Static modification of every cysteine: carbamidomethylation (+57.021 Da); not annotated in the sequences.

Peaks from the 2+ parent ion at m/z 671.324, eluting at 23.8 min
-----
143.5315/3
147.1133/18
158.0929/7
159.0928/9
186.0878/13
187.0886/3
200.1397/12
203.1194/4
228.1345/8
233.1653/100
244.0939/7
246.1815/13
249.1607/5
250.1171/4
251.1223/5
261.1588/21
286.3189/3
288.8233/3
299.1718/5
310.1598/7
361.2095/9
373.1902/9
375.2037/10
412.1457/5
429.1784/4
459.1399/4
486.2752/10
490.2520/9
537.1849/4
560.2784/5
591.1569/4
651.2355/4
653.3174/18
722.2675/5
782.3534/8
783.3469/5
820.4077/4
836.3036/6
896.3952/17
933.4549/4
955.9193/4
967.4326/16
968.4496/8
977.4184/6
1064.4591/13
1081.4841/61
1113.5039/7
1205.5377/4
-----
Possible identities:
  FINANEYEDVK (prob. 99%)
Mods: none
Elemental formula: C60H88N14O21
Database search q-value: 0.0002
Ion assignments:
m/z 147.1133: y1
m/z 158.0929: internal-NA-CO
m/z 186.0878: internal-NA
m/z 200.1397: internal-IN-CO
m/z 228.1345: internal-IN
m/z 233.1653: a2
m/z 244.0939: internal-NE
m/z 246.1815: y2
m/z 261.1588: b2
m/z 299.1718: internal-INA
m/z 361.2095: y3
m/z 375.2037: b3
m/z 490.2520: y4
m/z 537.1849: internal-EYED
m/z 560.2784: b5
m/z 653.3174: y5
m/z 782.3534: y6
m/z 896.3952: y7
m/z 967.4326: y8
m/z 1064.4591: y9-NH3
m/z 1081.4841: y9

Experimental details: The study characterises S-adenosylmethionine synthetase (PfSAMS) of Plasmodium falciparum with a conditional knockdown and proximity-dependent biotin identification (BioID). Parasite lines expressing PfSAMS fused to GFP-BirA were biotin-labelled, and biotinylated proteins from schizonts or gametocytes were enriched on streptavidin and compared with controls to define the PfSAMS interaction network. Sample details: organism: Plasmodium falciparum; strain: NF54; extract: streptavidin pull-down of biotinylated proteins; method: nanoLC-MS/MS Orbitrap Exploris 480 DDA positive mode. Protein cleavage by trypsin. Frag. method: HCD.